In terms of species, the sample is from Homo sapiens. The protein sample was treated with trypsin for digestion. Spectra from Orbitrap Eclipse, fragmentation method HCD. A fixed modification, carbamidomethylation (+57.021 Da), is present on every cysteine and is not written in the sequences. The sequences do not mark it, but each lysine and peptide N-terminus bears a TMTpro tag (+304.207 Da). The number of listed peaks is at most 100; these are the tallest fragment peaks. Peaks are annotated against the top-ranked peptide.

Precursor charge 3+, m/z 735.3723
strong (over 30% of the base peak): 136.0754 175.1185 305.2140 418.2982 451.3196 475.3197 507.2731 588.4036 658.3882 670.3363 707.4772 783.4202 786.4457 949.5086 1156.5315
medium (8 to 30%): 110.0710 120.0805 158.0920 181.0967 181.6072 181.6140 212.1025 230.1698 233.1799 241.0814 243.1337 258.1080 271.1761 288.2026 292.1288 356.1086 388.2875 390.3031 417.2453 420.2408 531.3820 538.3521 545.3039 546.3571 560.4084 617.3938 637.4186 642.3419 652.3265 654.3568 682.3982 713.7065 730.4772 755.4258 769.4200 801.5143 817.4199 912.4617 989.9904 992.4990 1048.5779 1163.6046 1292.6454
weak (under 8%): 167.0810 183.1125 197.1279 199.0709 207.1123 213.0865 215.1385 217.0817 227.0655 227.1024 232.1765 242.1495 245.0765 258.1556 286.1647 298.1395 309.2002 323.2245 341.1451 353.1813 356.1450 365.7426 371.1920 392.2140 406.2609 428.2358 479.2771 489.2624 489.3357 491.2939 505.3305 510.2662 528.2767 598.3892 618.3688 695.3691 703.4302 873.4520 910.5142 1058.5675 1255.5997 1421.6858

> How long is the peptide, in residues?
A total of 15 residues.

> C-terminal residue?
Arginine, written R.

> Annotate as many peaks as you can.
175.1185 y1 | 288.2026 y2 | 417.2453 y3 | 545.3039 y4 | 658.3882 y5 | 786.4457 y6 | 949.5086 y7 | 1048.5779 y8 | 1163.6046 y9 | 1292.6454 y10 | 1421.6858 y11 | 420.2408 b1 | 507.2731 b2 | 670.3363 b3 | 783.4202 b4 | 912.4617 b5 | 1156.5315 b7 | 1255.5997 b8 | 158.0920 y1-17 | 271.1761 y2-17 | 528.2767 y4-17 | 769.4200 y6-17 | 489.2624 b2-18 | 652.3265 b3-18 | 479.2771 a2 | 642.3419 a3 | 755.4258 a4 | 215.1385 internal LE-28 | 217.0817 internal ED-28 | 227.0655 internal ED-18 | 242.1495 internal QL | 243.1337 internal LE | 245.0765 internal ED | 258.1080 internal QE | 292.1288 internal YQ | 353.1813 internal LQE-18 | 371.1920 internal LQE | 136.0754 imm Y | 305.2140 whole tag

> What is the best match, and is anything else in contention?
1. DSYLEEDVYQLQELR (confident)

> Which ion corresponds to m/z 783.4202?
Ion b4 is the peak at m/z 783.4202: the first 4 residues (DSYL), charge 1+.